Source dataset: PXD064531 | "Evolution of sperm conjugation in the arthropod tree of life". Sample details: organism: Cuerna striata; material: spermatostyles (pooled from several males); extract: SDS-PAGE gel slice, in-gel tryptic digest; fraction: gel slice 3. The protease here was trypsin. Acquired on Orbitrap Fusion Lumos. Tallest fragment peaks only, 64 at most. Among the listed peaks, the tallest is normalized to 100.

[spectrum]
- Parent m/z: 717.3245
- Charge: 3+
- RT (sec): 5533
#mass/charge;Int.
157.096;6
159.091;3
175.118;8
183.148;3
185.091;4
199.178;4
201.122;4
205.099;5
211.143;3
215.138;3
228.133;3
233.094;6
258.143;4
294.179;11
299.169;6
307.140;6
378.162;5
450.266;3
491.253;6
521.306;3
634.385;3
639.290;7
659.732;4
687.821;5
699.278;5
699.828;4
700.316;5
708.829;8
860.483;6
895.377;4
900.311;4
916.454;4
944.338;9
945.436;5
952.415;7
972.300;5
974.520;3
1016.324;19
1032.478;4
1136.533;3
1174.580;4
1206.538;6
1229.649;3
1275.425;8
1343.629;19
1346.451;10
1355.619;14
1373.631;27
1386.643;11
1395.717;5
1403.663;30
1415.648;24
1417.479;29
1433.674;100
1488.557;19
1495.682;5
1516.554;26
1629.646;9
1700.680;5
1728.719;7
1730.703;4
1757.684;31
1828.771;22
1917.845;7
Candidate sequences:
1. TMMYQHADMAGAAVIAGVFK with a calcium ion in place of two protons (+37.947 Da); the site is not settled | good
Fragment assignments: 1757.684 b_17 | 1417.479 b_13 | 1516.554 b_14 | 1488.557 a_14 | 1016.324 b_8 | 294.179 y_2 | 1346.451 b_12 | 1629.646 b_15 | 1275.425 b_11 | 1917.845 y_18 | 299.169 int GAAV | 233.094 b_2 | 1495.682 y_15 | 205.099 a_2 | 1700.680 b_16 | 228.133 int AGV | 521.306 y_5 | 450.266 y_4 | 634.385 y_6